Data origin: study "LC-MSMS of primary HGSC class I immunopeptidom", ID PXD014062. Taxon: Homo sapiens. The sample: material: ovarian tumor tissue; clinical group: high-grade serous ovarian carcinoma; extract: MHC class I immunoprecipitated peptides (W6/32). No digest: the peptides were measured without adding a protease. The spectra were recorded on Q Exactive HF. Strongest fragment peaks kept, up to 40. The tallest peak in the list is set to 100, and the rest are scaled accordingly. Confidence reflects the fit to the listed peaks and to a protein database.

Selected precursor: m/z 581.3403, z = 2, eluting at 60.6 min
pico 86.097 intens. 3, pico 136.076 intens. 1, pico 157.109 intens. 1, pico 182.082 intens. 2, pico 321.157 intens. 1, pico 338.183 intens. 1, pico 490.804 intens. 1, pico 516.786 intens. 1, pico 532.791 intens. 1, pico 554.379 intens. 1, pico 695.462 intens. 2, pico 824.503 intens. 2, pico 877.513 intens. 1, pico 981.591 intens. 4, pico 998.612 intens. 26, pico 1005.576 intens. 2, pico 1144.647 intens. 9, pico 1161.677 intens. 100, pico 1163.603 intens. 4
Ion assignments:
- y1, 182.082
- y2, 338.183
- y7, 877.513
- y8, 1005.576
- b6, 695.462
- b7, 824.503
- b8++, 490.804
- y2-NH3, 321.157
- parent, 1161.677
- imm. L/I, 86.097
- imm. Y, 136.076
Top candidate: RQALLIERY
Confidence: favoured, 70%
Other candidates: RQILEALRY [outside chance, 20%]
Different peptides fit this precursor.
Measured neutral mass: 1160.666 Da